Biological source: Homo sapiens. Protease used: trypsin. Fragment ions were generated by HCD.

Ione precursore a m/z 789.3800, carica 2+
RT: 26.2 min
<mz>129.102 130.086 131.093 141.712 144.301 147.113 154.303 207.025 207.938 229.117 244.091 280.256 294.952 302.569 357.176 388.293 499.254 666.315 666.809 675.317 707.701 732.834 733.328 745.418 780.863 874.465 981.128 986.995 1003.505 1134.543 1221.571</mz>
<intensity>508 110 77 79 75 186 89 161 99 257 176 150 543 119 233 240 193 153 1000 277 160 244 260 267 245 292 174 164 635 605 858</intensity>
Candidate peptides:
1. LDQSMEENQDLKK (99%)
Mods: none
Calculated monoisotopic mass: 1576.7403 Da
Error: +3.3 ppm
Intensity explained: 73%
Protein match: Dixin (DIXDC1, Q155Q3)
Species: Homo sapiens
Neutral mass: 1576.745 Da
Residues the ladder does not order: N8-D10, L11-K12
Assigned peaks: 666.81: y11-NH3++, 1221.57: y10+, 1003.51: y8+, 1134.54: y9+, 129.10: y1-H2O+, 874.47: y7+, 675.32: y11++, 745.42: y6+, 229.12: b2+, 780.86: precursor-NH3++, 732.83: y12++, 388.29: y3+, 357.18: b3+, 147.11: y1+, 244.09: int DQ, 666.32: y11-H2O++, 130.09: y1-NH3+